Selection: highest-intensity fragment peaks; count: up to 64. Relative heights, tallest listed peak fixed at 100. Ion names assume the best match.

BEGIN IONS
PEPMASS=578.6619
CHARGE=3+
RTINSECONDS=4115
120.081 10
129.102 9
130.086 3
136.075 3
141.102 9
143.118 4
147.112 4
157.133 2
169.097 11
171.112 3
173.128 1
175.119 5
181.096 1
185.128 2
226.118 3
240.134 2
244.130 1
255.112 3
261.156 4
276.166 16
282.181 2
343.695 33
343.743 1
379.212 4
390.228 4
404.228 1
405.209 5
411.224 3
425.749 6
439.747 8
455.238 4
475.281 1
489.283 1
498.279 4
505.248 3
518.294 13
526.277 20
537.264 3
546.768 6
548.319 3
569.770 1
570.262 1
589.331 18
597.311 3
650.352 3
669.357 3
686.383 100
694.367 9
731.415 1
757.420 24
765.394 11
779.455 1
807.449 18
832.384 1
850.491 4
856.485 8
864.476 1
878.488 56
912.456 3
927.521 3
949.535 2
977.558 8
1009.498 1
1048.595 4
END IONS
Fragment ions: y1 +R (175.119), y2 +T (276.166), y3 +E (405.209), y4 +I (518.294), y5 +A (589.331), y6 +P (686.383), y6(2+) (343.695), y7 +A (757.420), y7(2+) (379.212), y8 +V (856.485), y9 +A (927.521), b4 (455.238), b5 +A (526.277), b7 +PA (694.367), b8 +L (807.449), b8(2+) (404.228), b9 +A (878.488), b9(2+) (439.747), b10 +V (977.558), b10(2+) (489.283), b11 +A (1048.595), y6-17 (669.357), a5 (498.279), a8 (779.455), a9 (850.491), internal AP-28 (141.102), internal AV-28 (143.118), internal AL-28 (157.133), internal AP (169.097), internal AV (171.112), internal AL (185.128), internal APA (240.134), internal PAL (282.181), internal PAIE (411.224), immonium F (120.081)
Best candidate: GFLHAPALAVAPAIETR
Conf.: 0.99
Calculated mass: 1732.9624 Da
Precursor mass error: +0.8 ppm
From protein: Uncharacterized protein (A0A7M7IQC2)
Position in protein: 19-35
Taxon: Nasonia vitripennis
Neutral mass: 1732.964 Da
Cleavage: one end was not made by the enzyme
Residues the ladder does not order: G1-H4, P6-A7

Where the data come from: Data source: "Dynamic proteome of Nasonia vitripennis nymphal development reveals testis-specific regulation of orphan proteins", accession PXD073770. The analysed material came from Nasonia vitripennis. Digestion enzyme: trypsin. Mass spectrometer: Q Exactive HF.